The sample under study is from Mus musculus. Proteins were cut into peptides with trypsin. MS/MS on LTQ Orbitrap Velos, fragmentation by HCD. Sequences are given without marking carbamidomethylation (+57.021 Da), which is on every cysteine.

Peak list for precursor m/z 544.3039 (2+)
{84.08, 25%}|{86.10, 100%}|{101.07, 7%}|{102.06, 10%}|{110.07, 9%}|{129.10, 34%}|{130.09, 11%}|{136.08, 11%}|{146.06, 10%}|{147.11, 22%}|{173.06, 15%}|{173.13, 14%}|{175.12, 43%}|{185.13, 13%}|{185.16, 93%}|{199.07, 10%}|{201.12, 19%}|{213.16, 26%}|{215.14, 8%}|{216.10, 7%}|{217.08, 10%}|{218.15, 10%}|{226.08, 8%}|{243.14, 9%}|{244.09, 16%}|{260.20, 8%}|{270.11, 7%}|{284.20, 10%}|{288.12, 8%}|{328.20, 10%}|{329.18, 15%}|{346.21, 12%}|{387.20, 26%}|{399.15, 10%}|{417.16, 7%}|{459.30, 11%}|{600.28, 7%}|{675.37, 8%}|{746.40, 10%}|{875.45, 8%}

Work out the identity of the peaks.
y1 +K	147.11
y2 +A	218.15
y3 +Q	346.21
y6 +SEI	675.37
y7 +A	746.40
y8 +E	875.45
b2 +VI	213.16
y1-H2O	129.10
y1-NH3	130.09
y2-NH3	201.12
y3-NH3	329.18
a2	185.16
int(SE-H2O)	199.07
int(SE)	217.08
int(EAS)	288.12
int(EASE)	417.16
Imm-K-NH3	84.08
Imm-L/I	86.10
Imm-Q	101.07
Imm-E	102.06

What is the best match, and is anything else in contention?
VIEASEIQAK 0.99